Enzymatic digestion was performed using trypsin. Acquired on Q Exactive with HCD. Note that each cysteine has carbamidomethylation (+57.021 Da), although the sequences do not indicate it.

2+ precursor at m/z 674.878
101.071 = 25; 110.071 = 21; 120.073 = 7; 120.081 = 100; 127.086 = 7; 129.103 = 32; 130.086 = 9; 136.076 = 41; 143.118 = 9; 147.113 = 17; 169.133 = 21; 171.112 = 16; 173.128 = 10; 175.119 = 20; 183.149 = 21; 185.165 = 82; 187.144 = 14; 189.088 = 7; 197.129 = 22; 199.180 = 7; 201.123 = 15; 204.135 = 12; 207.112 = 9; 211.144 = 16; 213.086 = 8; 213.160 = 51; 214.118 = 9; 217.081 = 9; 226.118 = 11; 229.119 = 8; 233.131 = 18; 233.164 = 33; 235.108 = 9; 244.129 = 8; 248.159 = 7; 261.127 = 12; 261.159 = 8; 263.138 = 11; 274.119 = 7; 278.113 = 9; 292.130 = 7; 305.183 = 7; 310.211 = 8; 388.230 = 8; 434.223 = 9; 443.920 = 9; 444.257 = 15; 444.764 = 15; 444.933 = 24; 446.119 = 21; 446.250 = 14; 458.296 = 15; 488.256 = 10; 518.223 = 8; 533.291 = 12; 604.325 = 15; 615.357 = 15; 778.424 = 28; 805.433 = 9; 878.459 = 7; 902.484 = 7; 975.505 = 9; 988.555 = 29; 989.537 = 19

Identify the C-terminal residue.
Lysine, K.

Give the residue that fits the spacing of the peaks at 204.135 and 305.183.
Here the gap is 101.048, a match for threonine (T) with its residue mass of 101.048.

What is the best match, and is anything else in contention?
VLFSGLQAVETGK
Assignment confidence: almost certain, 99%

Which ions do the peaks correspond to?
m/z 101.071: Q immonium
m/z 120.081: F immonium
m/z 129.103: y1-H2O
m/z 130.086: y1-NH3
m/z 147.113: y1
m/z 185.165: a2
m/z 204.135: y2
m/z 213.160: b2
m/z 274.119: int(FSG-H2O)
m/z 292.130: int(FSG)
m/z 305.183: y3
m/z 434.223: y4
m/z 533.291: y5
m/z 604.325: y6
m/z 902.484: y9
m/z 989.537: y10

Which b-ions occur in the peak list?
b2.

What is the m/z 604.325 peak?
At m/z 604.325: y6, corresponding to the last 6 residues (AVETGK), charge 1+.